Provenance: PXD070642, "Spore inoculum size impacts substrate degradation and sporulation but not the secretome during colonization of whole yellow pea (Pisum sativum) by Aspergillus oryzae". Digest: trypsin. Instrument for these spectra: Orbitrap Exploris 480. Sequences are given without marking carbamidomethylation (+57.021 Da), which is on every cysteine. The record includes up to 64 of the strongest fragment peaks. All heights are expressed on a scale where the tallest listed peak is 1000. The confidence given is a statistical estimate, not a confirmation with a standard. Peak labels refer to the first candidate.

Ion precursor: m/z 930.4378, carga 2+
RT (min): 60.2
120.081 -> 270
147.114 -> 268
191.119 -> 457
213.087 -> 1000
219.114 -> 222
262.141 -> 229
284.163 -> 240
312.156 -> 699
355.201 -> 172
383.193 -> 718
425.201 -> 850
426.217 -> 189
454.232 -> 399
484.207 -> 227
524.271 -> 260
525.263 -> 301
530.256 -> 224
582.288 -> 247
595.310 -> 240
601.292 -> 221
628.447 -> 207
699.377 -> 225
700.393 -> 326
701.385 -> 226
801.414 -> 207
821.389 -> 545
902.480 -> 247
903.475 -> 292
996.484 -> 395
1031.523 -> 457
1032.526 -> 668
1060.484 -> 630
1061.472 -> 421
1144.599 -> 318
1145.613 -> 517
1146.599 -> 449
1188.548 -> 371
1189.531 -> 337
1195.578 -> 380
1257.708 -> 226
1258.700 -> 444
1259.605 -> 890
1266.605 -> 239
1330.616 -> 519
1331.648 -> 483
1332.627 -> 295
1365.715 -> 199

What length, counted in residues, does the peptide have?
It contains 17 residues.

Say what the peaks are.
147.114,y1 +K
262.141,y2 +D
425.201,y3 +Y
524.271,y4 +V
595.310,y5 +A
1060.484,y9
1188.548,y10 +Q
1330.616,y12 +AA
821.389,y15++ +PDV
219.114,b2 +AF
530.256,b5 +PDV
601.292,b6 +A
996.484,y9-CH4SO
1195.578,y11-CH4SO
191.119,a2
312.156,internal PDV
383.193,internal PDVA
454.232,internal PDVAA
582.288,internal PDVAAQ
120.081,Imm-F

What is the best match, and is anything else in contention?
AFPDVAAQGM(ox)NFAVYDK (confidence 99%)

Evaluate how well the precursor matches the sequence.
Theoretical m/z = 930.4353, thus error = +2.7 ppm.